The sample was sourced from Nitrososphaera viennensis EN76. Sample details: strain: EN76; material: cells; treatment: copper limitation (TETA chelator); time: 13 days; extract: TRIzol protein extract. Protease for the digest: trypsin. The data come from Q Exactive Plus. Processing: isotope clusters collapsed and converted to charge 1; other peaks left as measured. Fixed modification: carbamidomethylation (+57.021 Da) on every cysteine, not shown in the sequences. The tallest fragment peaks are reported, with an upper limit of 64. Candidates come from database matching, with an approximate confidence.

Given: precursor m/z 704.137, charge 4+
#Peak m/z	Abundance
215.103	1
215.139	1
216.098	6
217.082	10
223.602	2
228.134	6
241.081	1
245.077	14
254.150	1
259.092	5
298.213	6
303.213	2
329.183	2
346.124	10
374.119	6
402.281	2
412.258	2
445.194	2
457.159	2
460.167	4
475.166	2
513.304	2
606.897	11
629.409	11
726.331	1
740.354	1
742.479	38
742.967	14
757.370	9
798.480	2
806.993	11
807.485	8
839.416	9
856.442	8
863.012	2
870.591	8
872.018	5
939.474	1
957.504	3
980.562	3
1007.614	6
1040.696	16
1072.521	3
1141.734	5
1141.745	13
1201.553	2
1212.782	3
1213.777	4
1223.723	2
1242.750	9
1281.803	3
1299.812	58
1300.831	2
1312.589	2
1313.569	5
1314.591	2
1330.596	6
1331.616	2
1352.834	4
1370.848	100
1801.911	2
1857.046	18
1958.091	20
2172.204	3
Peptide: ALLNTEDVTDEEIASATGLKINIVRK
Match probability: 99%
PTMs: none
Molecular formula: C121H209N33O43
Calculated mass: 2812.5182 Da
Bond coverage: 19 of 25
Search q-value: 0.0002
From protein: Transcription factor E (tfe, A0A060HLC0)
Neutral mass: 2812.519 Da
Fragment matches:
| m/z | ion |
|---|---|
| 215.10 | int DV |
| 216.10 | int NT |
| 217.08 | int TD |
| 228.13 | int LN |
| 241.08 | int EE-18 |
| 245.08 | int ED |
| 259.09 | int EE |
| 298.21 | b3 |
| 303.21 | y2 |
| 329.18 | int LNT |
| 346.12 | int TED |
| 374.12 | int DEE |
| 402.28 | y3 |
| 412.26 | b4 |
| 445.19 | int TEDV |
| 460.17 | int NTED |
| 475.17 | int TDEE |
| 513.30 | b5 |
| 606.90 | y11^2 |
| 629.41 | y5 |
| 740.35 | b7-17 |
| 742.48 | y14^2 |
| 757.37 | b7 |
| 798.48 | y15-17^2 |
| 806.99 | y15^2 |
| 839.42 | b8-17 |
| 856.44 | b8 |
| 863.01 | y16-17^2 |
| 870.59 | y7 |
| 939.47 | b9-18 |
| 957.50 | b9 |
| 1040.70 | y9 |
| 1072.52 | b10 |
| 1141.75 | y10 |
| 1201.55 | b11 |
| 1212.78 | y11 |
| 1281.80 | y12-18 |
| 1299.81 | y12 |
| 1312.59 | b12-18 |
| 1313.57 | b12-17 |
| 1330.60 | b12 |
| 1352.83 | y13-18 |
| 1370.85 | y13 |
| 1857.05 | y17 |
| 1958.09 | y18 |
| 2172.20 | y20 |